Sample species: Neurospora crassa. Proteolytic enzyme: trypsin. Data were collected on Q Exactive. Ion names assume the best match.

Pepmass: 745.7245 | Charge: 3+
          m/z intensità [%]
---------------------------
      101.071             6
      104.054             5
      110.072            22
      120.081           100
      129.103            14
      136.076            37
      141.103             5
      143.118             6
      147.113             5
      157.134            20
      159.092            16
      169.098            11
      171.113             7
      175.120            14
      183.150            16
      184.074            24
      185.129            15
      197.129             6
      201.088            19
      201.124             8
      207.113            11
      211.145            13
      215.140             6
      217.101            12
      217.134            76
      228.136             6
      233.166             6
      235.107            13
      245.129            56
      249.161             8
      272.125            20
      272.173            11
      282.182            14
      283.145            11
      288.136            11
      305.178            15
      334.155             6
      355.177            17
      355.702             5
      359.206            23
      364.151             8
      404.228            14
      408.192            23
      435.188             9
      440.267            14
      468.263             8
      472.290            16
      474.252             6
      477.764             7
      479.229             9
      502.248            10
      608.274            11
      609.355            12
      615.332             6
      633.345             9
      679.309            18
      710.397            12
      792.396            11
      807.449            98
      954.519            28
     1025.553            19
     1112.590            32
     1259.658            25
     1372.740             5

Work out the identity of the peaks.
175.12 -> y_1+ +R | 272.17 -> y_2+ +P | 359.21 -> y_3+ +S | 472.29 -> y_4+ +I | 609.36 -> y_5+ +H | 305.18 -> y_5++ | 710.40 -> y_6+ +T | 355.70 -> y_6++ | 807.45 -> y_7+ +P | 404.23 -> y_7++ | 954.52 -> y_8+ +F | 477.76 -> y_8++ | 1025.55 -> y_9+ +A | 1112.59 -> y_10+ +S | 1259.66 -> y_11+ +F | 1372.74 -> y_12+ +L | 185.13 -> b_2+ +LA | 282.18 -> b_3+ +P | 792.40 -> b_7+ | 228.14 -> y_4-NH3++ | 157.13 -> a_2+ | 141.10 -> internal AP-CO | 169.10 -> internal AP | 201.09 -> internal AE | 201.12 -> internal IS | 207.11 -> internal YA-CO | 217.13 -> internal PF-CO | 235.11 -> internal YA | 245.13 -> internal PF | 272.13 -> internal AEA | 364.15 -> internal YAE | 408.19 -> internal PFY | 435.19 -> internal YAEA | 479.23 -> internal APFY | 608.27 -> internal PFYAE | 679.31 -> internal PFYAEA | 110.07 -> imm. H | 120.08 -> imm. F | 136.08 -> imm. Y

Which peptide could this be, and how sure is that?
LAPFYAEALFSAFPTHISPR
Estimated probability: 99%

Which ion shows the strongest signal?
At m/z 120.081 the ion is imm. F, which denotes the immonium ion of phenylalanine.

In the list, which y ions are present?
y1, y2, y3, y4, y5, y6, y7, y8, y9, y10, y11 and y12.

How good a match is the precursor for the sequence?
The theoretical m/z is 745.7248, which gives an error of -0.3 ppm.